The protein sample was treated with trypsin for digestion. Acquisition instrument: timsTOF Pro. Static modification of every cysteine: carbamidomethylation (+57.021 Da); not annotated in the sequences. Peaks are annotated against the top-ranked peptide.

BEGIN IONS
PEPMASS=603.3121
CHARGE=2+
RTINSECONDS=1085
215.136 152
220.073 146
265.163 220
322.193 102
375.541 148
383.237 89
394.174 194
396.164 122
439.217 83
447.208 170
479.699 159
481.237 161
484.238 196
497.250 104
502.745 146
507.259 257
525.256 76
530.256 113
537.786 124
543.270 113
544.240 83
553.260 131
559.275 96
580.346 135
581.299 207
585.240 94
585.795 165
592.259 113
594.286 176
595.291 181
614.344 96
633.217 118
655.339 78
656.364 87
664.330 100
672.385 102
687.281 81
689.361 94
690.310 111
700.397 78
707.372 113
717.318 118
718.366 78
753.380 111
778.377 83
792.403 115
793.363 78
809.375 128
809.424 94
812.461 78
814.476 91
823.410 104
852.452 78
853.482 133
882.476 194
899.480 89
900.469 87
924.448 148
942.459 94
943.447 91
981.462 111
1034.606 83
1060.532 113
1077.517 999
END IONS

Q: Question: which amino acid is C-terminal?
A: K, that is, lysine.

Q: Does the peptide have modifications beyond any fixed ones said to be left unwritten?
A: No, none.

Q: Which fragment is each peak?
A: y3 (394.17), y4 (507.26), y5 (594.29), y6 (707.37), y10 (1077.52), b8 (812.46), b9 (899.48), b10++ (530.26), y6-H2O (689.36), b3-H2O (265.16), b5-H2O (481.24), internal PGDTL (484.24)

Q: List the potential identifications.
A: {"KPGDTLSLSCK": "99%"}

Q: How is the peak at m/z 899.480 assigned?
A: m/z 899.480, ion b9, the first 9 residues (KPGDTLSLS), charge 1+.

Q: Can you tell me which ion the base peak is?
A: m/z 1077.517, ion y10, the last 10 residues (PGDTLSLSCK), charge 1+.

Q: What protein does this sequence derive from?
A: Ig-like domain-containing protein (A0A8L0DNN6, Oncorhynchus mykiss), residues 33 to 43 (other genes whose proteins hold it: 4).